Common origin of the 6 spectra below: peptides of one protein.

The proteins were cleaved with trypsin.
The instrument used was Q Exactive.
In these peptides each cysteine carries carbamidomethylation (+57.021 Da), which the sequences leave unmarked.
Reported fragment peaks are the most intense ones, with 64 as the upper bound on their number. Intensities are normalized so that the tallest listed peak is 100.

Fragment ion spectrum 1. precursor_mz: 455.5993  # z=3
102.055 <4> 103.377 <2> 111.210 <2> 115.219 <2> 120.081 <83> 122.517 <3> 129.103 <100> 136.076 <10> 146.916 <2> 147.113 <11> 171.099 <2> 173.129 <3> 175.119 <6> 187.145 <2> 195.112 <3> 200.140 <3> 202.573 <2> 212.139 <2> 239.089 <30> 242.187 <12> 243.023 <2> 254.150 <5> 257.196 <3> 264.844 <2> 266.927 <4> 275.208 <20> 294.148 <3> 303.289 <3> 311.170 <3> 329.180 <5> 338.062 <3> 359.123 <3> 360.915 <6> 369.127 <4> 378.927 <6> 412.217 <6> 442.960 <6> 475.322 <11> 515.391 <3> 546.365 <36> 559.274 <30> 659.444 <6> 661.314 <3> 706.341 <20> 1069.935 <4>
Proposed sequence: KAETEFIASIKK
Est. probability: 0.99
Peak identities:
y(1)	147.113
y(2)	275.208
y(4)	475.322
y(5)	546.365
y(6)	659.444
b(2)	200.140
b(3)	329.180
b(5)	559.274
b(6)	706.341
y(1)-H2O	129.103
y(2)-H2O	257.196
b(3)-H2O	311.170
b(4)-H2O	412.217
internal IK	242.187
Imm-E	102.055
Imm-F	120.081

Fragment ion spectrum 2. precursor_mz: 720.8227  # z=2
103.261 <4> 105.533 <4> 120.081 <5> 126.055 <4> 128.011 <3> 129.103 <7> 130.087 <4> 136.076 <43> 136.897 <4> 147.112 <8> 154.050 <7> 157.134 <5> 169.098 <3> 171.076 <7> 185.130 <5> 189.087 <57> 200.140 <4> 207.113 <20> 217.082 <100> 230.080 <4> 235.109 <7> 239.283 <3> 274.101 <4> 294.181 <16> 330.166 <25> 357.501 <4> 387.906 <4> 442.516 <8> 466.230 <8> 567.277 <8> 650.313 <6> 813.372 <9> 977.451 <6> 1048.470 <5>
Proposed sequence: SELAYYM[+15.9949]TGDFK
Est. probability: 0.99
Peak identities:
y(1)	147.112
y(2)	294.181
y(4)	466.230
y(5)	567.277
b(2)	217.082
b(3)	330.166
y(1)-H2O	129.103
y(1)-NH3	130.087
y(6)-CH4SO	650.313
a(2)	189.087
internal LA-CO	157.134
internal LA	185.130
internal AY-CO	207.113
internal AY	235.109
internal TGD	274.101
Imm-F	120.081
Imm-Y	136.076

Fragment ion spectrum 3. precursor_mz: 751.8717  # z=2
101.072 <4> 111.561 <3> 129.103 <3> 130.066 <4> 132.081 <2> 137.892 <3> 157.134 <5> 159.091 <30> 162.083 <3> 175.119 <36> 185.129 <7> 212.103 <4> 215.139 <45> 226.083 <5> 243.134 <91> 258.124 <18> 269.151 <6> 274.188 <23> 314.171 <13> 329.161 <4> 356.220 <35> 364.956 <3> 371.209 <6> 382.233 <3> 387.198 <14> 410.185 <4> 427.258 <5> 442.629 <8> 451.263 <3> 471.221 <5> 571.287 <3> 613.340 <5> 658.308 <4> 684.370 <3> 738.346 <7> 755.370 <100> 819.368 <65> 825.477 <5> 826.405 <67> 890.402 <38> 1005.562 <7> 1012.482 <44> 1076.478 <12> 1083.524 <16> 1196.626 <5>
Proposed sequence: LELAWAPSM[+15.9949]TPDR
Est. probability: 0.99
Peak identities:
y(1)	175.119
y(3)	387.198
y(7)	819.368
y(7)²⁺	410.185
y(8)	890.402
y(9)	1076.478
b(2)	243.134
b(3)	356.220
b(4)	427.258
b(5)	613.340
b(6)	684.370
y(4)-NH3	471.221
y(5)-CH4SO	571.287
y(7)-CH4SO	755.370
y(8)-CH4SO	826.405
y(9)-CH4SO	1012.482
y(10)-CH4SO	1083.524
a(2)	215.139
internal LA-CO	157.134
internal LA	185.129
internal AW	258.124
internal ELA	314.171
internal AWA	329.161
internal LAW	371.209
Imm-W	159.091

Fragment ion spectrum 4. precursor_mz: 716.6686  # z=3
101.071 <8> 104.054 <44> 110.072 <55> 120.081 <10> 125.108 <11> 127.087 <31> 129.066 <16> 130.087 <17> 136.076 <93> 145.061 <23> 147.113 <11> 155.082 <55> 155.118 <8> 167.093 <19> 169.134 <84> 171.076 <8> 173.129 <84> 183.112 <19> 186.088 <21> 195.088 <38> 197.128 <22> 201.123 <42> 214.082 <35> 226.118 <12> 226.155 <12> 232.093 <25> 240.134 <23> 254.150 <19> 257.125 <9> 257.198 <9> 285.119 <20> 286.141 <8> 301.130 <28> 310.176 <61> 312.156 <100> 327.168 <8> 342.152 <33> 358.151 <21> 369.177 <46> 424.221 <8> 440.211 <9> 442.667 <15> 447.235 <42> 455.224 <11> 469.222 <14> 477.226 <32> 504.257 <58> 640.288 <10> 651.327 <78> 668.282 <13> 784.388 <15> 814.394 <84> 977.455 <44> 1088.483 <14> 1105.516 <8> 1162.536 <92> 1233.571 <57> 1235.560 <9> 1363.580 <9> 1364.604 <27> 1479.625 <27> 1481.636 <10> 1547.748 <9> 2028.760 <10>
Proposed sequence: LSGSAGPVDMAGQYYFGHYK
Est. probability: 0.99
Peak identities:
y(1)	147.113
y(2)	310.176
y(3)	447.235
y(4)	504.257
y(5)	651.327
y(6)	814.394
y(7)	977.455
y(8)	1105.516
y(9)	1162.536
y(10)	1233.571
y(11)	1364.604
y(12)	1479.625
b(2)	201.123
b(9)	784.388
y(1)-NH3	130.087
y(8)-NH3	1088.483
b(2)-H2O	183.112
b(3)-H2O	240.134
b(4)-H2O	327.168
b(6)-H2O	455.224
a(2)	173.129
internal GP-CO	127.087
internal AG	129.066
internal SG	145.061
internal GP	155.082
internal GH-CO	167.093
internal PV-CO	169.134
internal GQ	186.088
internal GH	195.088
internal PV	197.128
internal SGS-H2O	214.082
internal AGP	226.118
internal SGS	232.093
internal GPV	254.150
internal AGQ	257.125
internal HY	301.130
internal PVD	312.156
internal GHY	358.151
internal GPVD	369.177
Imm-Q	101.071
Imm-M	104.054
Imm-H	110.072
Imm-F	120.081
Imm-Y	136.076

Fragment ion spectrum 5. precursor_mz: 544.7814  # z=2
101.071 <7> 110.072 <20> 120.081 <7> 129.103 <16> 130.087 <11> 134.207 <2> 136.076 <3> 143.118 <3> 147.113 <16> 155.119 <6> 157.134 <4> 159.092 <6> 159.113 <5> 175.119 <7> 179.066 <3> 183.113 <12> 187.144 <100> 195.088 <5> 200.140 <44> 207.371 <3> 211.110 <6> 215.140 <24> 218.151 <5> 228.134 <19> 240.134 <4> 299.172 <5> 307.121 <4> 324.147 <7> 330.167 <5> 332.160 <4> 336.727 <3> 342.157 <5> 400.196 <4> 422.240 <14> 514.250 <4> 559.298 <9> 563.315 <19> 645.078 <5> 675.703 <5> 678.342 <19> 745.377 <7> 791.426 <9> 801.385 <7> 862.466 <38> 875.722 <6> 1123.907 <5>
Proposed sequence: TLEWHGFAK
Est. probability: 0.99
Peak identities:
y(1)	147.113
y(2)	218.151
y(4)	422.240
y(5)	559.298
y(6)	745.377
b(2)	215.140
y(1)-H2O	129.103
y(1)-NH3	130.087
y(2)-H2O	200.140
a(2)	187.144
internal HG	195.088
internal WH	324.147
internal HGF	342.157
Imm-H	110.072
Imm-F	120.081
Imm-W	159.092

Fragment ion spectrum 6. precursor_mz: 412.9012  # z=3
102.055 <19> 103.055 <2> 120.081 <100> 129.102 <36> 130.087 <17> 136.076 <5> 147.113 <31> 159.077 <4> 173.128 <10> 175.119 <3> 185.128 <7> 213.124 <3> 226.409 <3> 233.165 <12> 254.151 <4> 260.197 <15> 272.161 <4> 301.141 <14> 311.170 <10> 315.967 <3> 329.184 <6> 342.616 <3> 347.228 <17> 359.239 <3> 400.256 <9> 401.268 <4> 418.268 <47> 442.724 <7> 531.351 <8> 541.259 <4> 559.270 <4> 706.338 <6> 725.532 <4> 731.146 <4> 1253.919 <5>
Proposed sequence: KAETEFIASIK
Est. probability: 0.99
Peak identities:
y(1)	147.113
y(2)	260.197
y(3)	347.228
y(4)	418.268
y(5)	531.351
b(3)	329.184
b(5)	559.270
b(6)	706.338
y(1)-H2O	129.102
y(1)-NH3	130.087
y(4)-H2O	400.256
b(3)-H2O	311.170
b(5)-H2O	541.259
internal AS	159.077
internal IA	185.128
internal IAS-H2O	254.151
internal IAS	272.161
Imm-E	102.055
Imm-F	120.081

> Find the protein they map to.
Autotransporter domain-containing protein (HMPREF9195_01204, A0AA87NRW3, Treponema medium).

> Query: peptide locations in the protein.
TLEWHGFAK (62-70), LELAWAPSMTPDR (192-204), KAETEFIASIK (361-371), KAETEFIASIKK (361-372), LSGSAGPVDMAGQYYFGHYK (409-428), SELAYYMTGDFK (474-485).

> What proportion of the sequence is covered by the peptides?
66 of 629 residues covered (10%).